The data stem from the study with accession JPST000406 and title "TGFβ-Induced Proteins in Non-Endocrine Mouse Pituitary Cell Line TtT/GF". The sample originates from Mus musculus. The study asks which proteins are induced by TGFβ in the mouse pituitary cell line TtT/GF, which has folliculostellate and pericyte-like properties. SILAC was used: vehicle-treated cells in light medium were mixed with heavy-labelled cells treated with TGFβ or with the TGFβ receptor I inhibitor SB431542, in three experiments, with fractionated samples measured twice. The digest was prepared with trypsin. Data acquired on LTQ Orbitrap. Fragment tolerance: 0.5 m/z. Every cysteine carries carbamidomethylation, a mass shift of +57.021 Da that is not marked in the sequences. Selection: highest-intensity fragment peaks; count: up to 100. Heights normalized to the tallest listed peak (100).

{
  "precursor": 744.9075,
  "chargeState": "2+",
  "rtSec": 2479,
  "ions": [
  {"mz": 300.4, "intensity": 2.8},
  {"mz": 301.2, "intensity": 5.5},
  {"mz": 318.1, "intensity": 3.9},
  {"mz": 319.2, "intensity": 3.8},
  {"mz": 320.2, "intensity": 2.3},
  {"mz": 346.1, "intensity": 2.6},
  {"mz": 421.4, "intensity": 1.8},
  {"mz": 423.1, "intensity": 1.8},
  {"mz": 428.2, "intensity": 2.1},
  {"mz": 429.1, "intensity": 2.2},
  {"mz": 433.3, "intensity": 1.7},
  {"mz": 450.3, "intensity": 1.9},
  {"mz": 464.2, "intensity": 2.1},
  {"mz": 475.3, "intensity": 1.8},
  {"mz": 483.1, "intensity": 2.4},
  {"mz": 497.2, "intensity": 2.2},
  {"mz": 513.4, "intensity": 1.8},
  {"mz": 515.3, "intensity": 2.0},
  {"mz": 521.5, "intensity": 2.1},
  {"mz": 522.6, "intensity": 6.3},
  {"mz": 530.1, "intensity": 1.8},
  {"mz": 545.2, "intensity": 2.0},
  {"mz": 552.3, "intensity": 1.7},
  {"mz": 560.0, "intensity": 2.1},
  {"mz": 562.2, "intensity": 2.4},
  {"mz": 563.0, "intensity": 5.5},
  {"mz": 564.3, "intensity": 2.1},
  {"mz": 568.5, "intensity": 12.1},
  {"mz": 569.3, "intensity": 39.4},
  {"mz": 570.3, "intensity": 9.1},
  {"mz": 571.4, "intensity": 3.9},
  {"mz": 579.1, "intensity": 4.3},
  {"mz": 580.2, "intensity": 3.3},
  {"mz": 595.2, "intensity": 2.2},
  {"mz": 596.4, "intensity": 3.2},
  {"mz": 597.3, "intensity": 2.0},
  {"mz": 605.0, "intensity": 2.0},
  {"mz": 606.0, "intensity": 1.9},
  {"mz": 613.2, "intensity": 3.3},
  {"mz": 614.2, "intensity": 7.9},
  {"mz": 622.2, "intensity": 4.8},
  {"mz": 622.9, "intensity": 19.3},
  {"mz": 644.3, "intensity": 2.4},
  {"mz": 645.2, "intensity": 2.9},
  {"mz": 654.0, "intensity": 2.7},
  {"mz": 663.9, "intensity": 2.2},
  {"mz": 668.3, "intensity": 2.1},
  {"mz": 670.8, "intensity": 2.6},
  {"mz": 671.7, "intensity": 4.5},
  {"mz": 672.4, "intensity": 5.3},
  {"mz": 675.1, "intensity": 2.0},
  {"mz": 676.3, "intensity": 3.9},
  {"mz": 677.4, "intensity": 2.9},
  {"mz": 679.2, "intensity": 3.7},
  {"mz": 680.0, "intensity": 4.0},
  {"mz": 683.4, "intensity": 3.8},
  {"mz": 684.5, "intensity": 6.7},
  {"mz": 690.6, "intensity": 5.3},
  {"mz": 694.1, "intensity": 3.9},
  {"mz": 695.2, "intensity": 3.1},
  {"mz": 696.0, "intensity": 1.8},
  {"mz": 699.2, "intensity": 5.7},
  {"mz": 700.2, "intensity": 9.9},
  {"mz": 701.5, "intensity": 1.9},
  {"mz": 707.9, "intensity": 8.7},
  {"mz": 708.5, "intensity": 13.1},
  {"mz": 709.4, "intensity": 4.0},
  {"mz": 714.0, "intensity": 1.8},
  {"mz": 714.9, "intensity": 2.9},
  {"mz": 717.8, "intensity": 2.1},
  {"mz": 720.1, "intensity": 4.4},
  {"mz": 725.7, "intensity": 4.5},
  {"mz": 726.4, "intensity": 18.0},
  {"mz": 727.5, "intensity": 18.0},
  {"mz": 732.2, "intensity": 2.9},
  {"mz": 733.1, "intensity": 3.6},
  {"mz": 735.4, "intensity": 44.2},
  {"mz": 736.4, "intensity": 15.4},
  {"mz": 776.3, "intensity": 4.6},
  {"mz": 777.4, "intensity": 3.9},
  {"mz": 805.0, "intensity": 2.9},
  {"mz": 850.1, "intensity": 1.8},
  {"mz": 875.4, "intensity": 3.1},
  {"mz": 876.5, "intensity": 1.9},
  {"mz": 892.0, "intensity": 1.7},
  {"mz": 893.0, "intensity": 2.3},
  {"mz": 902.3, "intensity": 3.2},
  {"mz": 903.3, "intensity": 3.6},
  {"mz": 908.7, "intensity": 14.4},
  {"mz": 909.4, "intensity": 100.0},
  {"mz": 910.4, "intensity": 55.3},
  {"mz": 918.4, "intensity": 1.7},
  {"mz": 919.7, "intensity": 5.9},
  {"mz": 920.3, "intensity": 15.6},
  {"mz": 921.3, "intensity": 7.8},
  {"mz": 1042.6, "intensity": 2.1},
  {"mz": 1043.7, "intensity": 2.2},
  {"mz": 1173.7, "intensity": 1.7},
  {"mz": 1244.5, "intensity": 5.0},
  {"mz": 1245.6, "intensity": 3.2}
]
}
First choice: MLSNK(+6.02)PQDFQIR(+6.02), 0.99
Mods: a heavy SILAC label on K5 and a heavy SILAC label on R12 | Monoisotopic mass: 1487.7957 Da | Matched intensity: 41%
Identified fragments: 909.4 -> y7+; 910.4 -> y7+ iso1; 569.3 -> y4+; 622.9 -> y10++; 920.3 -> b8+; 570.3 -> y4+ iso1; 921.3 -> b8+ iso1; 684.5 -> y5+; 903.3 -> b8-NH3+; 902.3 -> b8-H2O+; 562.2 -> b5-H2O+; 429.1 -> b4-NH3+; 1043.7 -> y8+; 428.2 -> b4-H2O+